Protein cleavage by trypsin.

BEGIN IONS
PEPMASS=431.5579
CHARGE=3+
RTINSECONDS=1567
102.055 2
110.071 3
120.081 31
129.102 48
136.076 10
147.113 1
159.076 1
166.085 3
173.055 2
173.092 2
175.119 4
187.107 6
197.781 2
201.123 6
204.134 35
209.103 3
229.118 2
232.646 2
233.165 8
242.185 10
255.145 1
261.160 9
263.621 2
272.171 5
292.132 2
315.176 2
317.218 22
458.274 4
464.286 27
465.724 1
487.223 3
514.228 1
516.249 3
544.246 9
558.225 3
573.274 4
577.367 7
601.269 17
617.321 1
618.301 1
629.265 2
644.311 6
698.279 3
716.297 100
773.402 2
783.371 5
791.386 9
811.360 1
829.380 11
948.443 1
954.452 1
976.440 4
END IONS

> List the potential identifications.
SARN[Deamidated]GGGDLFLKG
Assignment confidence: probable, 95%

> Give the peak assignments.
120.081 imm. F, 159.076 b2, 173.055 int N[Deamidated]G, 187.107 y2-17, 201.123 int DL-28, 204.134 y2, 229.118 int DL, 232.646 y4^2, 233.165 int LF-28, 242.185 int LK, 261.160 int LF, 263.621 b6-18^2, 292.132 b7-18^2, 315.176 b3, 317.218 y3, 464.286 y4, 487.223 b5, 516.249 a6, 544.246 b6, 573.274 a7, 577.367 y5, 601.269 b7, 698.279 b8-18, 716.297 b8, 811.360 b9-18, 829.380 b9, 976.440 b10

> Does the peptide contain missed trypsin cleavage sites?
n = 2; after R3 and K12.

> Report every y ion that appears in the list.
y2, y3, y4 and y5.